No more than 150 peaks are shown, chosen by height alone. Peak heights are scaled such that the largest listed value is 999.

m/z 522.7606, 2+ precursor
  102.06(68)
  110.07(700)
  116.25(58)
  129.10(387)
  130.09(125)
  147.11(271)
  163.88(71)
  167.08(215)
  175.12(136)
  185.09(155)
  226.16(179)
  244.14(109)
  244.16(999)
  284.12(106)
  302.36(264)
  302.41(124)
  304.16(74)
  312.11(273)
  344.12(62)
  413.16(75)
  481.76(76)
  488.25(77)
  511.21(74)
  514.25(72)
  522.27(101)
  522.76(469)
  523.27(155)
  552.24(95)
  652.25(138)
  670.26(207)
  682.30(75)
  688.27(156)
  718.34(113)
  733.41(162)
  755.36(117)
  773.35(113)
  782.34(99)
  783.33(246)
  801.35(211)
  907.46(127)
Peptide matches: {"HC[Propionamide]TSSTLPK": 0.90}
Theoretical neutral mass: 1043.5070 Da; Mass error: -0.3 ppm; Explained intensity: 67%; Cleavages seen: 6 of 8; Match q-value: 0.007; Order taken from the database: S4-T6
Fragment ions: 110.07 H immonium, 129.10 y1-H2O+, 130.09 y1-NH3+, 147.11 y1+, 226.16 y2-H2O+, 244.16 y2+, 284.12 a2+, 312.11 b2+, 413.16 b3+, 514.25 parent-NH3++, 522.76 parent++, 670.26 b6-H2O+, 688.27 b6+, 733.41 y7+, 773.35 a7+, 783.33 b7-H2O+, 801.35 b7+, 907.46 y8+

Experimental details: The study covers Mus musculus and Rattus norvegicus. Experimental condition: material: brain membrane fraction; treatment: none (input membranes); method: Q Exactive HF-X, HCD top25. Digestion: trypsin. The fragmentation method was HCD.